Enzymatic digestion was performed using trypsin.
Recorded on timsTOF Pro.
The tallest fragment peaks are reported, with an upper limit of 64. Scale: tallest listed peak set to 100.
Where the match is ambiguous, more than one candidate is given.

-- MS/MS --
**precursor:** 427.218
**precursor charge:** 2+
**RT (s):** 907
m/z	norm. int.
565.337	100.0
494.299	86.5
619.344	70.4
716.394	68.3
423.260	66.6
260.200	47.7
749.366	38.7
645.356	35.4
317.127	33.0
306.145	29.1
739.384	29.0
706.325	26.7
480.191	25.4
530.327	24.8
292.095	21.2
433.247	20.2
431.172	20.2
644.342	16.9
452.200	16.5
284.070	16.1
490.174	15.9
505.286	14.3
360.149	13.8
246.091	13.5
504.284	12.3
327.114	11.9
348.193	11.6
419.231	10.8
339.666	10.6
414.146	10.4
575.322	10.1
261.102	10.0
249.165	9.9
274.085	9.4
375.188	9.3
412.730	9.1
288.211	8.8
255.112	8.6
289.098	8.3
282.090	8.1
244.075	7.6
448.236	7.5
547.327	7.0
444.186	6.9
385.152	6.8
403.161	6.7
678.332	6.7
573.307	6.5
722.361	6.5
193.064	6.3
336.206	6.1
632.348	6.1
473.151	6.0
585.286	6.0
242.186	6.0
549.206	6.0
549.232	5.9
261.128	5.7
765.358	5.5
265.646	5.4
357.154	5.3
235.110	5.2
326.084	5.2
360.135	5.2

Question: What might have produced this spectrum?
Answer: NC(+71.04)AAYLK (99%)

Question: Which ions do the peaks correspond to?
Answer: y_2-H2O at 242.186, y_2 at 260.200, a_2 at 261.102, b_2 at 289.098, int. AAY at 306.145, int. C(+71.04)AA at 317.127, int. AYL at 348.193, b_3 at 360.135, b_4-NH3 at 414.146, int. AAYL at 419.231, y_3 at 423.260, b_4 at 431.172, int. C(+71.04)AAY at 480.191, y_4 at 494.299, y_5 at 565.337, y_6-NH3 at 722.361, y_6 at 739.384

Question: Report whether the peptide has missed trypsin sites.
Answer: None were missed.

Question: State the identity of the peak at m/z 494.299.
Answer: Ion y_4 is the peak at m/z 494.299: the last 4 residues (AYLK), charge 1+.

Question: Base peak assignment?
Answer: The identity of the m/z 565.337 peak is y_5: the last 5 residues (AAYLK), charge 1+.